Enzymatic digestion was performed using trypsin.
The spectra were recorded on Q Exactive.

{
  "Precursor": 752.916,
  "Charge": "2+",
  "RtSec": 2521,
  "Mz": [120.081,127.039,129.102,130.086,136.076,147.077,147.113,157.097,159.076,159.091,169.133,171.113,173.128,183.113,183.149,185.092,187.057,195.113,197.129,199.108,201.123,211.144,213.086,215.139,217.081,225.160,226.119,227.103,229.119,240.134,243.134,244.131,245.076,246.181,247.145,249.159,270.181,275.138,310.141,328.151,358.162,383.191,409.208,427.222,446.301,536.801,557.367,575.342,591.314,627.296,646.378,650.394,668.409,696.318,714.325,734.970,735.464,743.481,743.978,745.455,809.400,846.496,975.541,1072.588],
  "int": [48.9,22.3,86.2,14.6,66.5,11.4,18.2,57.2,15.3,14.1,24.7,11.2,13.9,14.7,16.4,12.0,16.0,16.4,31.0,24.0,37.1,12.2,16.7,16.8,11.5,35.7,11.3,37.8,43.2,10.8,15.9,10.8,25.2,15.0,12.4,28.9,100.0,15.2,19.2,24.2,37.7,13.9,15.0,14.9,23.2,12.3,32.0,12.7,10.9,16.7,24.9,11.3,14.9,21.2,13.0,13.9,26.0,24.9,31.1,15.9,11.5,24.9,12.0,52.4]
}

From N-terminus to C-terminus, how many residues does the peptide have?
14 residues long.

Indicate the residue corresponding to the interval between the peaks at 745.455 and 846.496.
The peaks are 101.041 apart, matching threonine (T) with residue mass 101.048.

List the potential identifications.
{"GVLYPETVAESIVK": "99%"}

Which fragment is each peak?
147.113	y1
246.181	y2
446.301	y4
575.342	y5
646.378	y6
745.455	y7
846.496	y8
975.541	y9
1072.588	y10
536.801	y10++
157.097	b2
270.181	b3
130.086	y1-NH3
129.102	a2
310.141	internal PET-H2O
328.151	internal PET
427.222	internal PETV
627.296	internal PETVAE
136.076	imm. Y

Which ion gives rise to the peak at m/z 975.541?
The ion y9 gives the peak at m/z 975.541; it corresponds to the last 9 residues (ETVAESIVK), charge 1+.